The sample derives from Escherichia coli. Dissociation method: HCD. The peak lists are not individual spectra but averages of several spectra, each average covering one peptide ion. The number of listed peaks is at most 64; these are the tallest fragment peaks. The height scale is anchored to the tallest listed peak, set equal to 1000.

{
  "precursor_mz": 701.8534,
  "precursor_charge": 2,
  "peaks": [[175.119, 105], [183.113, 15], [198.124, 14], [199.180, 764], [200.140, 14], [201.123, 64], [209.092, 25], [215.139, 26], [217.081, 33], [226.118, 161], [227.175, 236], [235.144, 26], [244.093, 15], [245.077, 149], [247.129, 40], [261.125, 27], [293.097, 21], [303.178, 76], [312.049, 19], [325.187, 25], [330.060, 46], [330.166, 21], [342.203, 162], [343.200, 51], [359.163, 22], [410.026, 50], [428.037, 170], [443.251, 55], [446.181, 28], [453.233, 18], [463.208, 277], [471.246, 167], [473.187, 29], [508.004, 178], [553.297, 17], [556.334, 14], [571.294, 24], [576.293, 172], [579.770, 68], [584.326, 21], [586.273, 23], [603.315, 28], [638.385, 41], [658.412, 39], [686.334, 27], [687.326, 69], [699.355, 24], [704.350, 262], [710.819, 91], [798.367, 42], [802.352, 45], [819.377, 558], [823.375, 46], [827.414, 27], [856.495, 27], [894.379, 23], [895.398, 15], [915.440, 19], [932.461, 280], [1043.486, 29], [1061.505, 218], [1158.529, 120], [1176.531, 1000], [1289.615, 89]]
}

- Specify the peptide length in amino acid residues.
  Residue count: 11.

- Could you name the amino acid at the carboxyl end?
  R = arginine.

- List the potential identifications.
  IIDELDQIC[Carbamidomethyl]QR
Estimated confidence: 99%

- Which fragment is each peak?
  175.119 -> y1 | 199.180 -> a2 | 217.081 -> int(DE-CO) | 227.175 -> b2 | 244.093 -> int(DQ) | 245.077 -> int(DE) | 303.178 -> y2 | 342.203 -> b3 | 343.200 -> b3 isotope | 443.251 -> a4 | 446.181 -> y3-NH3 | 453.233 -> b4-H2O | 463.208 -> y3 | 471.246 -> b4 | 473.187 -> int(DELD) | 556.334 -> a5 | 576.293 -> y4 | 584.326 -> b5 | 687.326 -> y5-NH3 | 699.355 -> b6 | 704.350 -> y5 | 802.352 -> y6-NH3 | 819.377 -> y6 | 827.414 -> b7 | 915.440 -> y7-NH3 | 932.461 -> y7 | 1043.486 -> y8-H2O | 1061.505 -> y8 | 1158.529 -> y9-H2O | 1176.531 -> y9 | 1289.615 -> y10

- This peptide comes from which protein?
  UPF0325 protein YaeH (yaeH, P62768), residues 79 to 89.

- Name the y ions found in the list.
  y1, y2, y3, y4, y5, y6, y7, y8, y9 and y10.

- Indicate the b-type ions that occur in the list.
  b2, b3, b4, b5, b6 and b7.

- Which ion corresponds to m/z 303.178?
  The peak at m/z 303.178 is assigned to y2, which represents the last 2 residues (QR), charge 1+.